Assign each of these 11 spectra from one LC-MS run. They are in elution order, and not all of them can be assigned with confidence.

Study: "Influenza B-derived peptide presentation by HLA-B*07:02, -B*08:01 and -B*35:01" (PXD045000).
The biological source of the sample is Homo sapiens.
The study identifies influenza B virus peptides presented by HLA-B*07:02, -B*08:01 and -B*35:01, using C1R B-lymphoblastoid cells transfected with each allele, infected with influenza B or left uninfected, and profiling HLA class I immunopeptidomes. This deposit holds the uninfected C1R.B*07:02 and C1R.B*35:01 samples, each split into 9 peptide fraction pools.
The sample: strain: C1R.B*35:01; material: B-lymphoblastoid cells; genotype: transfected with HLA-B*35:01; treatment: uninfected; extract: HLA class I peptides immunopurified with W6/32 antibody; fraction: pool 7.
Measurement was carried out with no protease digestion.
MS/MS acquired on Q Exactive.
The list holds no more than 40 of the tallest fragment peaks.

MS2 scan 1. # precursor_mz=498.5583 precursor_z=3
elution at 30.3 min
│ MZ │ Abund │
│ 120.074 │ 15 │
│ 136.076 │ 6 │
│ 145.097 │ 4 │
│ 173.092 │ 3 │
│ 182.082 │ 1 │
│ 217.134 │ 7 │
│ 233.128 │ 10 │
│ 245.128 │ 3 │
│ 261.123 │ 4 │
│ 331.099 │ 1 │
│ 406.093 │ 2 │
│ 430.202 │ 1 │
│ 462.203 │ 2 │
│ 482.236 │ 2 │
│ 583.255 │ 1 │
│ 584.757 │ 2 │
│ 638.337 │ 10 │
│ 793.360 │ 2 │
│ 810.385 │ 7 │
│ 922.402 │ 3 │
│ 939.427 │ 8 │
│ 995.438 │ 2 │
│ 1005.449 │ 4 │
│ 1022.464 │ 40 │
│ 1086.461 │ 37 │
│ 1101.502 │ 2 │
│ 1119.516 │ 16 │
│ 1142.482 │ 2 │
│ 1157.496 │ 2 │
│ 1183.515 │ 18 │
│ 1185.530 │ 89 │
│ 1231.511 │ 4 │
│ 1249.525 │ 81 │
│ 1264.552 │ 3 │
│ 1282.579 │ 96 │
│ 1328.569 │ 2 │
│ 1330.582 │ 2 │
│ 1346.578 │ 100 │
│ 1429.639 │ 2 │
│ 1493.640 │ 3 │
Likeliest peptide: FPYM(ox)EGDRGSRY (confidence 0.99)
PTMs: oxidation on M4 | Calculated mass: 1492.6405 Da | Precursor mass error: +8.4 ppm | Explained intensity: 87% | Residues the ladder does not order: G6-D7, G9-R11
Annotated peaks:
mz,ion
136.076,imm(Y)
182.082,y1
217.134,a2
233.128,int(PY-CO)
245.128,b2
261.123,int(PY)
482.236,y4
638.337,y5
793.360,y7-NH3
810.385,y7
922.402,y8-NH3
939.427,y8
1005.449,b9-CH4SO
1022.464,y9-CH4SO
1086.461,y9
1185.530,y10-CH4SO
1231.511,y10-H2O
1249.525,y10
1282.579,y11-CH4SO
1328.569,y11-H2O
1346.578,y11
1493.640,parent

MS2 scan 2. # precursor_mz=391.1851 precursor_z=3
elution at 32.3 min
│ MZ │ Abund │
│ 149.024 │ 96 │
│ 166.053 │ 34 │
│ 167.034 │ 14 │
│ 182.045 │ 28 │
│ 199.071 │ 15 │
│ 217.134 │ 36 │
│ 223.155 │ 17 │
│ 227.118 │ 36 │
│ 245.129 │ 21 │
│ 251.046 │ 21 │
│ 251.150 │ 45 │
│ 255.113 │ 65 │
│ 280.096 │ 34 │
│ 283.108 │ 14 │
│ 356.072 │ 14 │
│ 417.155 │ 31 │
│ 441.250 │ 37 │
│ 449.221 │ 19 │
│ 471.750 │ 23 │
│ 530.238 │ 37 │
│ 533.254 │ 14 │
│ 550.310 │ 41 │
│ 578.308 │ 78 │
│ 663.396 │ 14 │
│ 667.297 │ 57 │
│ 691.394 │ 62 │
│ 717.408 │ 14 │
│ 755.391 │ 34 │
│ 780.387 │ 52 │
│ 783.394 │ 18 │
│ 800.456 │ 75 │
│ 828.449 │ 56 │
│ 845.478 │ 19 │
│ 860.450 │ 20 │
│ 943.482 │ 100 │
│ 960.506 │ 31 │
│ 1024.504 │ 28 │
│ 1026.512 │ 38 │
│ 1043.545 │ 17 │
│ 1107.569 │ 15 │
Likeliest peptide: M(ox)PFLQEDLY (confidence 0.55); else another sequence or form (confidence 0.45)
Annotated peaks:
mz,ion
441.250,b4-CH4SO
667.297,y5
780.387,y6
1024.504,y8

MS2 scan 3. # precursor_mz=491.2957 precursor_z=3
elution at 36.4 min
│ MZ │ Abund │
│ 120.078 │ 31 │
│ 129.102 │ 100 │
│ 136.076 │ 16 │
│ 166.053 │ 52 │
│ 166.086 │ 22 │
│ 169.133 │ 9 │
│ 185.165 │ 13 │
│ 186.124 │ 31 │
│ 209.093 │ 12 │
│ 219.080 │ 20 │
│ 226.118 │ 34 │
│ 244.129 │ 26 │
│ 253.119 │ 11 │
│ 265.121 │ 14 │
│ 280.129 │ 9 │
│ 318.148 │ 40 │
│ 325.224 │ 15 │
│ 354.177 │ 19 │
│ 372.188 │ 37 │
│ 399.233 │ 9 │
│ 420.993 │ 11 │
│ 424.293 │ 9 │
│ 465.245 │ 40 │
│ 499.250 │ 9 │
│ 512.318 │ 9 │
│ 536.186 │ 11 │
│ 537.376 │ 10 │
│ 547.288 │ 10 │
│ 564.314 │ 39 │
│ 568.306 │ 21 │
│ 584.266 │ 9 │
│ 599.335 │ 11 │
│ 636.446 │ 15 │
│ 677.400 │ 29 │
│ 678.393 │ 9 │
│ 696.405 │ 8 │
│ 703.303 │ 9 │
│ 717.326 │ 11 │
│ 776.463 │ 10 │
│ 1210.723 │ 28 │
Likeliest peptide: DKQPVKVLVGKNF (confidence 0.99)
PTMs: none | Calculated mass: 1470.8558 Da | Precursor mass error: +6.4 ppm | Explained intensity: 45% | Residues the ladder does not order: D1-K2, P4-V5, G10-K11
Annotated peaks:
mz,ion
166.086,y1
226.118,b2-H2O
244.129,b2
280.129,y2
325.224,int(PVK)
354.177,b3-H2O
372.188,b3
399.233,int(VGKN)
424.293,int(PVKV)
465.245,y4
537.376,int(PVKVL)
547.288,y5-NH3
564.314,y5
568.306,b5
636.446,int(PVKVLV)
677.400,y6
678.393,b6-H2O
696.405,b6
776.463,y7

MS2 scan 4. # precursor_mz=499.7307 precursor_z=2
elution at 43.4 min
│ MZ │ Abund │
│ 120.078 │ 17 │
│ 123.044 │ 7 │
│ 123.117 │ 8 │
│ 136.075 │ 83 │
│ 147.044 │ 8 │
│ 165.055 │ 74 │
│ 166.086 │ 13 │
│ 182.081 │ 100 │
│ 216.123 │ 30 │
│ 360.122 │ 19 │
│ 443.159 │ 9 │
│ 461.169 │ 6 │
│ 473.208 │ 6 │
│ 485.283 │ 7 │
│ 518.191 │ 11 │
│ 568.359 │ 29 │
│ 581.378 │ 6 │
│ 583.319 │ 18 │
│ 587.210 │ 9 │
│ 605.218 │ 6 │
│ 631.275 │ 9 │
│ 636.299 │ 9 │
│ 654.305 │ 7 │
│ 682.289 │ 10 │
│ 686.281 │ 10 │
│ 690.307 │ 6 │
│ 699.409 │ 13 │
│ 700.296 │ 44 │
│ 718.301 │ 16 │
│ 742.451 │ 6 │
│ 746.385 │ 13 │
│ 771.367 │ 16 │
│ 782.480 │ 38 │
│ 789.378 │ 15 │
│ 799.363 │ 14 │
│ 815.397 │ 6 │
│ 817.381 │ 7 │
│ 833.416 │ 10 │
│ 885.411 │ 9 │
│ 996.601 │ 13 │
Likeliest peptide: LPDM(ox)TGSVY (confidence 0.95)
PTMs: oxidation on M4 | Calculated mass: 997.4426 Da | Precursor mass error: +4.2 ppm | Explained intensity: 46% | Residues the ladder does not order: L1-M4, T5-G6
Annotated peaks:
mz,ion
136.075,imm(Y)
182.081,y1
360.122,int(PDM(ox))
461.169,int(PDM(ox)T)
473.208,b4
518.191,int(PDM(ox)TG)
631.275,b6
654.305,b7-CH4SO
700.296,b7-H2O
718.301,b7
789.378,a8
799.363,b8-H2O
817.381,b8

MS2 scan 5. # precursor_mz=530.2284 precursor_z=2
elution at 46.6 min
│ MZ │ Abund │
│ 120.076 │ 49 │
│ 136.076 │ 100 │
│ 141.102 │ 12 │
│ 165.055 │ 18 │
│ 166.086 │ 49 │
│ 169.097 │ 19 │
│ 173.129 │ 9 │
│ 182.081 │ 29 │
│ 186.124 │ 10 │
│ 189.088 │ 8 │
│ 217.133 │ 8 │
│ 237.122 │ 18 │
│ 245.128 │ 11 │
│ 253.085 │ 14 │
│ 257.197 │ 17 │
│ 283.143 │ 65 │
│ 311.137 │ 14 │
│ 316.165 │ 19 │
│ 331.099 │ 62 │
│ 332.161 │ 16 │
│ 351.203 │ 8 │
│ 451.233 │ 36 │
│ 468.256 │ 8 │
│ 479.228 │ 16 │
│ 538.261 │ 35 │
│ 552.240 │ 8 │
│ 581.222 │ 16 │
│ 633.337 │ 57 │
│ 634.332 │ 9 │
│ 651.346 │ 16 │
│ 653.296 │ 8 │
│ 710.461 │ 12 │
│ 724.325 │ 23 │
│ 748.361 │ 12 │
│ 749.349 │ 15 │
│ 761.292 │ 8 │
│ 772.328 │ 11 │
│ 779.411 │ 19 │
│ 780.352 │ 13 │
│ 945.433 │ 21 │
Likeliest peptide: FPAYPGSSSM(ox) (confidence 0.90)
PTMs: oxidation on M10 | Calculated mass: 1058.4379 Da | Precursor mass error: +4.1 ppm | Explained intensity: 27% | Residues the ladder does not order: F1-P2, P5-S8, S9-M10
Annotated peaks:
mz,ion
136.076,imm(Y)
189.088,y2-CH4SO
217.133,a2
245.128,b2
253.085,y2
316.165,b3
332.161,int(PAY)
451.233,a4
479.228,b4
581.222,y6

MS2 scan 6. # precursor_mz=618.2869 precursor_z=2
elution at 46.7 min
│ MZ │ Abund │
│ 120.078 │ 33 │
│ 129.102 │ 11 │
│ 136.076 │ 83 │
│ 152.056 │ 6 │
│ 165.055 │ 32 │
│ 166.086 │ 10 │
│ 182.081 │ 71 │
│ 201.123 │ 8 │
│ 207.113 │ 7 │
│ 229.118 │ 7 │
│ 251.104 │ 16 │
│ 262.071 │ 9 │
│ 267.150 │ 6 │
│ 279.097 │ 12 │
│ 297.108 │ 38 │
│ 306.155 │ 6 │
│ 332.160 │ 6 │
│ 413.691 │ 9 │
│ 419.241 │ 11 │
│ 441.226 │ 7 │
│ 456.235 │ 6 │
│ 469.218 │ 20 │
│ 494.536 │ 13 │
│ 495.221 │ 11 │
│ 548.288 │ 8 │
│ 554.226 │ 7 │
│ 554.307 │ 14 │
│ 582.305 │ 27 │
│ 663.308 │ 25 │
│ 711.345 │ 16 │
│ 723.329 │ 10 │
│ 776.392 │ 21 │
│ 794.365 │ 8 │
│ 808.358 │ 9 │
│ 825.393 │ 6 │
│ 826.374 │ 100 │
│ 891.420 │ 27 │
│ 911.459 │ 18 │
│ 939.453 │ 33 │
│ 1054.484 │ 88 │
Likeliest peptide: YPAHIEDIDY (confidence 0.99)
PTMs: none | Calculated mass: 1234.5506 Da | Precursor mass error: +7.0 ppm | Explained intensity: 72% | Residues the ladder does not order: Y1-A3
Annotated peaks:
mz,ion
136.076,imm(Y)
182.081,y1
201.123,int(DI-CO)
229.118,int(DI)
279.097,y2-H2O
297.108,y2
306.155,int(PAH)
332.160,b3
413.691,b7++
419.241,int(PAHI)
441.226,a4
469.218,b4
495.221,int(HIED)
554.307,a5
582.305,b5
663.308,int(PAHIED)
711.345,b6
808.358,b7-H2O
826.374,b7
911.459,a8
939.453,b8
1054.484,b9

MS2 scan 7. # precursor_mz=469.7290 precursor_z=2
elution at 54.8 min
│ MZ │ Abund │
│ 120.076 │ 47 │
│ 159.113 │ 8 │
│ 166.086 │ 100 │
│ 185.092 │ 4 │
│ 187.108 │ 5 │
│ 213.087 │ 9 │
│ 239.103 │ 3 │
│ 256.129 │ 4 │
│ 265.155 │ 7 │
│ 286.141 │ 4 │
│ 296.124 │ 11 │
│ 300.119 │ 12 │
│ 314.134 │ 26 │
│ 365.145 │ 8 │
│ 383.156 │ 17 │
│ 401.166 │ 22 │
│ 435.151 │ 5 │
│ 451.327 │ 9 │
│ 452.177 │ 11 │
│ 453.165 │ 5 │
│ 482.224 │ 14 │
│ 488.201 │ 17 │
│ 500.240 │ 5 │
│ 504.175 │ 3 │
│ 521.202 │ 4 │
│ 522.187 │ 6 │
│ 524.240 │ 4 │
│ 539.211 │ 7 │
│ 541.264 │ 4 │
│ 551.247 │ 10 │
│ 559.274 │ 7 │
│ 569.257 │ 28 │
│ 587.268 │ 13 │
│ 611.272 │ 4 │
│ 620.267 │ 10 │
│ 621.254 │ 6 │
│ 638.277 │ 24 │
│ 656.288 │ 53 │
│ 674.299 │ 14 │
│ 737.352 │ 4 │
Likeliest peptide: SPDTSVSVF (confidence 0.99)
PTMs: none | Calculated mass: 937.4393 Da | Precursor mass error: +4.4 ppm | Explained intensity: 64% | Residues the ladder does not order: S1-P2
Annotated peaks:
mz,ion
159.113,int(SV-CO)
166.086,y1
185.092,b2
187.108,int(SV)
213.087,int(PD)
265.155,y2
296.124,int(PDT-H2O)
300.119,b3
314.134,int(PDT)
383.156,b4-H2O
401.166,b4
488.201,b5
559.274,a6
569.257,b6-H2O
587.268,b6
656.288,b7-H2O
674.299,b7

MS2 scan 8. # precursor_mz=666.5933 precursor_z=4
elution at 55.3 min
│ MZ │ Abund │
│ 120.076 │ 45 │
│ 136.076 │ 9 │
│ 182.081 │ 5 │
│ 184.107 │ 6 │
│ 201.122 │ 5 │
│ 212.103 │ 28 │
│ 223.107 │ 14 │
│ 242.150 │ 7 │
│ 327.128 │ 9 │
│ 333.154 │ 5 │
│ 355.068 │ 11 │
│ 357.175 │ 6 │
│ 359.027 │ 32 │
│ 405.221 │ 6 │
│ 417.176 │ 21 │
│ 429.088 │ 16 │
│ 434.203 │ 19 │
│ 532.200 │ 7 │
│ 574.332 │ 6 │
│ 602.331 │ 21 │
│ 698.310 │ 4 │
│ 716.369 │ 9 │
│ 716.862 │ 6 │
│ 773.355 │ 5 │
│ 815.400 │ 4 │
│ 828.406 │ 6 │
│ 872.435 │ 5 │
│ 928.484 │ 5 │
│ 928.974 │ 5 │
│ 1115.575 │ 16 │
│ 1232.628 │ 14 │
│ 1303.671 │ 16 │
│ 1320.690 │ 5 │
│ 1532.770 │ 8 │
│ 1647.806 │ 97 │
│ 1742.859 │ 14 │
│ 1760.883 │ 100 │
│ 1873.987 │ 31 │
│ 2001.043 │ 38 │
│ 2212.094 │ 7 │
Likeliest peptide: GPIHKNQKDDVAQTDLLQIDPNFG (confidence 0.90)
PTMs: none | Calculated mass: 2662.3351 Da | Precursor mass error: +3.4 ppm | Explained intensity: 64% | Residues the ladder does not order: G1-H4, K5-V11, Q18-D20, P21-N22, F23-G24
Annotated peaks:
mz,ion
184.107,int(PN-CO)
212.103,int(PN)
223.107,y2
242.150,int(LQ)
327.128,int(DPN)
357.175,int(QID)
405.221,b4
417.176,y4-NH3
434.203,y4
532.200,y5-NH3
716.369,b13++
815.400,b15-H2O++
872.435,b16-NH3++
928.484,b17-H2O++
928.974,b17-NH3++
1115.575,b20++
1232.628,b11
1303.671,b12
1532.770,b14
1647.806,b15
1760.883,b16
1873.987,b17

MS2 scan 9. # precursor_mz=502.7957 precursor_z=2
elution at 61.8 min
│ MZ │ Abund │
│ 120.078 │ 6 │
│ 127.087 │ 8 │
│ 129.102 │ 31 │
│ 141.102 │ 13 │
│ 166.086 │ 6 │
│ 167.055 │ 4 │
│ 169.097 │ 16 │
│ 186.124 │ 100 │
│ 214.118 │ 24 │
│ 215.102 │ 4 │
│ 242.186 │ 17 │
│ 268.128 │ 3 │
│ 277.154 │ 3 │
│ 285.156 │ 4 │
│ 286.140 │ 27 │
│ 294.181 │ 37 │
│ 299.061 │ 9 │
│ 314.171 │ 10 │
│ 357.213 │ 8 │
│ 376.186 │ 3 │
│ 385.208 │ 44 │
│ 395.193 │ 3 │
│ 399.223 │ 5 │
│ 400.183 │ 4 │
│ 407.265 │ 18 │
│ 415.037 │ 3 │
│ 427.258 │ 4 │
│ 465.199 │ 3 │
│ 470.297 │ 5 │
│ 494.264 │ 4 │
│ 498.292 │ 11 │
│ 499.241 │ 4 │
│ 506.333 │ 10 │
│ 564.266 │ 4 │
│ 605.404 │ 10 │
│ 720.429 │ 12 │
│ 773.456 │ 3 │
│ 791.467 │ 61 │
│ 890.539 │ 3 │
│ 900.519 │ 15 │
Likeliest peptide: NVADVVIKF (confidence 0.99)
PTMs: none | Calculated mass: 1003.5702 Da | Precursor mass error: +6.6 ppm | Explained intensity: 72% | Residues the ladder does not order: none
Annotated peaks:
mz,ion
166.086,y1
186.124,a2
214.118,b2
215.102,int(DV)
242.186,int(IK)
268.128,b3-NH3
277.154,y2-NH3
285.156,b3
286.140,int(VAD)
294.181,y2
314.171,int(DVV)
385.208,int(VADV)
400.183,b4
407.265,y3
427.258,int(DVVI)
506.333,y4
605.404,y5
720.429,y6
773.456,y7-H2O
791.467,y7
890.539,y8

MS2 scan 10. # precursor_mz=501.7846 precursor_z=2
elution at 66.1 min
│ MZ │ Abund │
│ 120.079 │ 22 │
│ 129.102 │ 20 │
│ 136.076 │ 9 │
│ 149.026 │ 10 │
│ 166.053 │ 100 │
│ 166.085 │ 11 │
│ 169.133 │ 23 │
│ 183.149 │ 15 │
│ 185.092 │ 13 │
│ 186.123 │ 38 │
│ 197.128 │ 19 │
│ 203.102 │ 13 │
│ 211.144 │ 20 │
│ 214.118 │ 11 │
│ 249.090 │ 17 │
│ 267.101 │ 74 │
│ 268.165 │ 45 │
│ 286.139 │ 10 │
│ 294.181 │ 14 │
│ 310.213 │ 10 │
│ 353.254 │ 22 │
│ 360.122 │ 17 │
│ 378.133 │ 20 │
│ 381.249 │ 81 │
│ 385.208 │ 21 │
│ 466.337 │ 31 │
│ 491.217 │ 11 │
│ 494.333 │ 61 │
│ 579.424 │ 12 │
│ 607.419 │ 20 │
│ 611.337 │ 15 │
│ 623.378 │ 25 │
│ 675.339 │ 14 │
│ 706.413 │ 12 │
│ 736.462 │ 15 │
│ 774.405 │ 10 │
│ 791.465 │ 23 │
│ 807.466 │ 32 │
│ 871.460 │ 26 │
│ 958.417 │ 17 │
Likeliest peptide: LPVALLETM(ox) (confidence 0.99)
PTMs: oxidation on M9 | Calculated mass: 1001.5467 Da | Precursor mass error: +7.9 ppm | Explained intensity: 70% | Residues the ladder does not order: L1-P2
Annotated peaks:
mz,ion
166.053,y1
169.133,int(PV-CO)
183.149,a2
197.128,int(PV)
203.102,y2-CH4SO
211.144,b2
249.090,y2-H2O
267.101,y2
268.165,int(PVA)
310.213,b3
353.254,a4
378.133,y3-H2O
381.249,b4
466.337,a5
491.217,y4-H2O
494.333,b5
579.424,a6
607.419,b6
623.378,int(PVALLE)
675.339,y6-H2O
736.462,b7
774.405,y7-H2O
871.460,y8-H2O

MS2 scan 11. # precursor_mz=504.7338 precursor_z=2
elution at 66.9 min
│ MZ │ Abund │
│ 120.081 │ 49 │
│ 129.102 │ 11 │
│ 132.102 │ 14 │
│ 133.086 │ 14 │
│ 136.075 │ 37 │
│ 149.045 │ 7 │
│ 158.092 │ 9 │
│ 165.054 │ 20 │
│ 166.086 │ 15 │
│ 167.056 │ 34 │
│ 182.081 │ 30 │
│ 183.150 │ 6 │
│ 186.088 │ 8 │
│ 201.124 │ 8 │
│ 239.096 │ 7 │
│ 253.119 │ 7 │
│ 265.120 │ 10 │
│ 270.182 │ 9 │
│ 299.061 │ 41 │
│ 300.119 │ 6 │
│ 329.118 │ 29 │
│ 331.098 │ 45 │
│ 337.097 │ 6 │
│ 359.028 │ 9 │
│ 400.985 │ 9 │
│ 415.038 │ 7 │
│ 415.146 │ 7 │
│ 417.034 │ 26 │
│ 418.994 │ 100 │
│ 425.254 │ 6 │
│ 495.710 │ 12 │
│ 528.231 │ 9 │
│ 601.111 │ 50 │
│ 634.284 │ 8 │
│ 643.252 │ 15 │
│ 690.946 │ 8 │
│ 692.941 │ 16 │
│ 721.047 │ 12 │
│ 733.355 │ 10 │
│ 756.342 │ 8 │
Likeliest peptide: DPSDLDLAY (confidence 0.99)
PTMs: none | Calculated mass: 1007.4448 Da | Precursor mass error: +8.2 ppm | Explained intensity: 16% | Residues the ladder does not order: D1-S3
Annotated peaks:
mz,ion
136.075,imm(Y)
182.081,y1
253.119,y2
300.119,b3
415.146,b4
528.231,b5
643.252,b6
756.342,b7